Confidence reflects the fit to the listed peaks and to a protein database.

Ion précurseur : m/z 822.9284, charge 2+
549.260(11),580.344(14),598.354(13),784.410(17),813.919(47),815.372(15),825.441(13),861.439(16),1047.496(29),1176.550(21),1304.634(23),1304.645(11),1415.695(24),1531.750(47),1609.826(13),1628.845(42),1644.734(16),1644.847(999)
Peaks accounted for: 549.260: y5; 861.439: y8 +NVV; 1047.496: y10 +GE; 1176.550: y11 +E; 1304.645: y12 +K; 1531.750: y15 +GAV; 598.354: b6; 784.410: b8 +GE; 580.344: b6-H2O; 813.919: precursor-H2O 2+; 1644.847: precursor
Putative IDs:
1) IGAVKEGENVVGSETR - 0.90
Molecular formula: C68H117N21O26 | Precursor error: -3.4 ppm | Matched intensity: 89% | Bond coverage: 6 of 15 | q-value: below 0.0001 | From protein: Protein RecA (recA, P0A7G8) | Neutral mass: 1643.842 Da

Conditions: The study's record names Saccharomyces cerevisiae and Escherichia coli str. K-12 substr. W3110. Sample details: extract: newly synthesised protein eluate (amino acid-blocked streptavidin beads). Digested with trypsin. These spectra were measured on Bruker Daltonics timsTOF series.